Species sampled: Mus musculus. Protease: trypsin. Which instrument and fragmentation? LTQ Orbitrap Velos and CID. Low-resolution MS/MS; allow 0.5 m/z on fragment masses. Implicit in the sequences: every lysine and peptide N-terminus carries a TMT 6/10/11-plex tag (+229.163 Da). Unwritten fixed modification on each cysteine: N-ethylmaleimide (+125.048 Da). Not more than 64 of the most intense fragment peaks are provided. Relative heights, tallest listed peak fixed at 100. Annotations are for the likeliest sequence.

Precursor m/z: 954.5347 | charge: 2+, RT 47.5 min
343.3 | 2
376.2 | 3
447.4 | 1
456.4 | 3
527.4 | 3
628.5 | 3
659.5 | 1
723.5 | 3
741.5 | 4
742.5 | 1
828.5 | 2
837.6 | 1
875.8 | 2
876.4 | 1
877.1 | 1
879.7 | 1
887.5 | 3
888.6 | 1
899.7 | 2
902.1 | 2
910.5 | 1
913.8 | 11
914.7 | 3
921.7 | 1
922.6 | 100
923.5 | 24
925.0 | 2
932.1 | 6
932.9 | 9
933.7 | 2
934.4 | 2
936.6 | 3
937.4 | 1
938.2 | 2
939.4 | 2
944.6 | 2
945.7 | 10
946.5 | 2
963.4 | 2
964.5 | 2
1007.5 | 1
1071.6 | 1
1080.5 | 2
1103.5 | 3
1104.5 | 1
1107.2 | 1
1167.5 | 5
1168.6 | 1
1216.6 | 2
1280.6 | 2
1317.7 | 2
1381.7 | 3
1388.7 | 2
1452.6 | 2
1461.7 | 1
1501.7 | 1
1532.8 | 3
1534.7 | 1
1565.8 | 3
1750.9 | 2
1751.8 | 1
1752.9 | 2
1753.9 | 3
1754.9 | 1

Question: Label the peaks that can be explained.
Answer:
y1	376.2
b2	456.4
b3	527.4
b4	628.5
b5	741.5
b5 isotope	742.5
b6	828.5
precursor-18^2+	945.7
b8	1071.6
y8	1167.5
y9	1280.6
y10	1381.7
y11	1452.6
b11	1461.7
b12	1532.8
y12	1565.8

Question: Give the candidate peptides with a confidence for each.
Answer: ILATLSENNM(ox)EAK, 99%